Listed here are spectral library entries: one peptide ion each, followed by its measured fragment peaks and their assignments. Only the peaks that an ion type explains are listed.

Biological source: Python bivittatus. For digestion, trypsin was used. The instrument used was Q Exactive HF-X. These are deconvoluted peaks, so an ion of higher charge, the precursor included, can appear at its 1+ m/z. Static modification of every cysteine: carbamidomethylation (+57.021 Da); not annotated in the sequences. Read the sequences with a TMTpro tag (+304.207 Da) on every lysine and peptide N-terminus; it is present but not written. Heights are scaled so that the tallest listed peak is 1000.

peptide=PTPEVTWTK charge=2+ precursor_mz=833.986
[305.215:191] = intact tag
[451.320:258] = y1
[475.320:93] = a2
[485.305:22] = b2-H2O
[503.315:274] = b2
[552.368:156] = y2
[701.416:26] = a4
[729.411:139] = b4
[738.448:133] = y3
[800.485:52] = a5
[828.480:137] = b5
[839.496:182] = y4
[911.516:32] = b6-H2O
[929.529:99] = b6
[938.565:74] = y5
[1087.611:29] = a7
[1097.599:26] = b7-H2O
[1115.606:46] = b7
[1164.659:249] = y7
[1216.661:36] = b8
[1265.710:22] = y8
[1666.975:1000] = prec
How sure: 99%